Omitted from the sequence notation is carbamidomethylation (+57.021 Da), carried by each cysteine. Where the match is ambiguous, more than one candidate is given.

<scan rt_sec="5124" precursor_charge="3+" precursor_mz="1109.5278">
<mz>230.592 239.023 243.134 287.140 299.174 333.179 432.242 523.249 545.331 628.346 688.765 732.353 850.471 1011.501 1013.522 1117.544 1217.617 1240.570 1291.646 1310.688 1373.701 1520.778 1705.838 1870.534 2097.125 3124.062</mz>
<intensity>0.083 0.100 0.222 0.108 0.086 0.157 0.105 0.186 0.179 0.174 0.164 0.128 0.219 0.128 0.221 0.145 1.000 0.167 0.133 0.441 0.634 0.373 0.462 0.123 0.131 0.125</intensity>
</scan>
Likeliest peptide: MTEAQEDGQSTSELIGQFGVGFYSAFLVADK with an M+1 precursor, probability 90%
Modifications: none
Chemical formula: C147H221N35O51S
Monoisotopic mass: 3324.5496 Da
Matched intensity: 60%
Bonds covered: 9 of 30
From protein: Endoplasmin (HSP90B1, P14625)
Location: 178-208
Precursor neutral mass: 3325.562 Da (M+1 peak)
Stretches of unproven order: M1-I15, G16-Q17, G19-V20, G21-F22, S24-F26, A29-K31
Peak labels:
* 243.134 = EL internal
* 333.179 = y3
* 432.242 = y4
* 545.331 = y5
* 850.471 = y8
* 1013.522 = y9
* 1217.617 = y11
* 1373.701 = y13
* 1520.778 = y14
* 1705.838 = y16

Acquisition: Origin (species): Homo sapiens. Digestion of the proteins employed trypsin. The peptide ions were fragmented by HCD.